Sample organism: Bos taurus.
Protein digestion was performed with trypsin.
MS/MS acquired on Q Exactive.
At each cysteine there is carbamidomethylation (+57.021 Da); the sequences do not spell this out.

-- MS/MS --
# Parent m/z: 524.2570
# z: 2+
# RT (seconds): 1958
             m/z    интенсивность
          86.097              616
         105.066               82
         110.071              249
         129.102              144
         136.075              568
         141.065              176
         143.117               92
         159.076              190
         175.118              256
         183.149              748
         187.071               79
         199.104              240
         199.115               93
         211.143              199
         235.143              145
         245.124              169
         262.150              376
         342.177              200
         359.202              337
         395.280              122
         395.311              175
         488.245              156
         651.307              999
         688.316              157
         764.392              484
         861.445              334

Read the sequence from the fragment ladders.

Precursor m/z 524.2570, charge 2+, neutral mass 1046.499 Da.

y series from the C-terminal end, starting value H2O + H+ (19.018):
y1 175.118: +156.100 = R
y2 262.150: +87.032 = S
y3 359.202: +97.052 = P
y4 488.245: +129.043 = E
y5 651.307: +163.062 = Y
y6 764.392: +113.085 = L/I
y7 861.445: +97.053 = P
Spacing between the final y ion and MH+: 186.06 = tentatively W, or A + D, or E + G, order unknown

These steps get as far as <186.06>PLYEPSR, leaving the gaps open. Any L could be I.

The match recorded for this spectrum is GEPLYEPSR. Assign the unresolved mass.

186.06 = GE (calculated 186.064)
Total: 1046.503 Da calculated, 1046.499 Da from the precursor.

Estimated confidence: 0.99
Annotated peaks: 175.12 is y1 | 262.15 is y2 | 359.20 is y3 | 488.25 is y4 | 651.31 is y5 | 764.39 is y6 | 861.45 is y7 | 187.07 is b2 | 245.12 is y2-NH3 | 342.18 is y3-NH3 | 159.08 is a2 | 183.15 is internal PL-CO | 211.14 is internal PL | 86.10 is L/I immonium | 136.08 is Y immonium